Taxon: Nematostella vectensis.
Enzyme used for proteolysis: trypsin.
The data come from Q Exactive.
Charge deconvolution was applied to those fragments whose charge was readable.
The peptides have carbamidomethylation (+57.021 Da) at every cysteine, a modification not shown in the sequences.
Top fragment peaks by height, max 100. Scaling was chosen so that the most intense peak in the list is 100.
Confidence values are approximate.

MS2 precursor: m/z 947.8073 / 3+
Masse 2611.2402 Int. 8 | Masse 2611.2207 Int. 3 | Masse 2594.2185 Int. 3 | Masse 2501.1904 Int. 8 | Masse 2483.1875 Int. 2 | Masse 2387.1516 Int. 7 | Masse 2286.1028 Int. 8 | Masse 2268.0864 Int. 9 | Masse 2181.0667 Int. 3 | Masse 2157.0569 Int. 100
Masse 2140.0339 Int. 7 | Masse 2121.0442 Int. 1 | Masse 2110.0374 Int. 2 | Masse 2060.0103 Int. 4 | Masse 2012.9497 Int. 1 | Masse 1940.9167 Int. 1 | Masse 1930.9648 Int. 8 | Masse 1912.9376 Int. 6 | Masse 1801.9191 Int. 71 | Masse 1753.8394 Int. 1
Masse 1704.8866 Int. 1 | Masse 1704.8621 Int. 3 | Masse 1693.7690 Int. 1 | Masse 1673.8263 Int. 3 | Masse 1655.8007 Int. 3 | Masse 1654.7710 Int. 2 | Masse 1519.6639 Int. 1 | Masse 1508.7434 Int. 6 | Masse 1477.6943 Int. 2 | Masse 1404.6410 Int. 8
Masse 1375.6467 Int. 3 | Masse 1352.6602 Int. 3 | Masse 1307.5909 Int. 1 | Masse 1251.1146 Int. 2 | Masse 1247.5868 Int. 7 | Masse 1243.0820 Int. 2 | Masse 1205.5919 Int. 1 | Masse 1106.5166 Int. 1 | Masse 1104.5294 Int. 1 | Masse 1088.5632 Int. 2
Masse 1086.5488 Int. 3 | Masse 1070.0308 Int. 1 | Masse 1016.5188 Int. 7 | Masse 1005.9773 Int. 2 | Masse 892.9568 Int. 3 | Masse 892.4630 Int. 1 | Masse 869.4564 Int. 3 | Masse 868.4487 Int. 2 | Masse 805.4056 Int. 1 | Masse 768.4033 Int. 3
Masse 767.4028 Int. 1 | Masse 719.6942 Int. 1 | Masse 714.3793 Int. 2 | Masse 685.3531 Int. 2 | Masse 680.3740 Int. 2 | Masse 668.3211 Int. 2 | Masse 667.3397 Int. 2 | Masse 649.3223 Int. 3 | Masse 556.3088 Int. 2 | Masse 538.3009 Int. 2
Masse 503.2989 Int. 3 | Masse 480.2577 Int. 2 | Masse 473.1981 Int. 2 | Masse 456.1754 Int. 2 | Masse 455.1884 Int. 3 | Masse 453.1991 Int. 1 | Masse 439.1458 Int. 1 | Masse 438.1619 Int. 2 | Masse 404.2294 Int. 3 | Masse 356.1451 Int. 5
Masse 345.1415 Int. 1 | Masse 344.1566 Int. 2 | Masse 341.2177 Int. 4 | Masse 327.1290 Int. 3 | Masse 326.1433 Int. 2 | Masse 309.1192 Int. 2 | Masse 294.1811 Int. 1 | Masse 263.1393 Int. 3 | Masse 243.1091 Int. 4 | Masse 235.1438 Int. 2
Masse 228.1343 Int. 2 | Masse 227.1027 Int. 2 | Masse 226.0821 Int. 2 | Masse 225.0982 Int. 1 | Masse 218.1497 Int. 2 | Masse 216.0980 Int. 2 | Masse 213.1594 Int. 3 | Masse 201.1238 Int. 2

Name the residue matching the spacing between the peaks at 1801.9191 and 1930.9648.
The residue mass of glutamate (E) is 129.0426, which matches the gap of 129.0457.

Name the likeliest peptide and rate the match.
IVQNTEPEEPPVGVFTSENRDVWAK (0.99)

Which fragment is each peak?
m/z 2157.06: y19
m/z 1801.92: y16
m/z 2268.09: y20-H2O
m/z 2286.10: y20
m/z 1930.96: y17
m/z 2501.19: y22
m/z 2611.24: y23-H2O
m/z 2387.15: y21
m/z 2140.03: y19-NH3
m/z 1508.74: y13
m/z 1912.94: y17-H2O
m/z 356.15: internal-EPE
m/z 341.22: b3
m/z 2060.01: y18
m/z 243.11: internal-QN
m/z 404.23: y3
m/z 213.16: b2
m/z 649.32: internal-PEEPPV
m/z 503.30: y4
m/z 1704.86: y15
m/z 892.96: y16-NH3++
m/z 327.13: internal-NTE-H2O
m/z 1352.66: y11
m/z 227.10: internal-EP
m/z 685.35: b6
m/z 2483.19: y22-H2O
m/z 326.14: internal-QNT-H2O
m/z 556.31: b5
m/z 668.32: b6-NH3
m/z 667.34: b6-H2O
m/z 538.30: b5-H2O
m/z 473.20: internal-QNTE
m/z 228.13: internal-VQ
m/z 218.15: y2
m/z 216.10: internal-NT
m/z 201.12: y2-NH3
m/z 344.16: internal-QNT
m/z 892.46: y16-H2O++
m/z 1070.03: y19-H2O++
m/z 453.20: internal-PEEP
m/z 294.18: internal-PPV
m/z 345.14: internal-NTE
m/z 1205.59: y10

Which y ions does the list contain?
y2, y3, y4, y10, y11, y13, y15, y16, y17, y18, y19, y20, y21 and y22.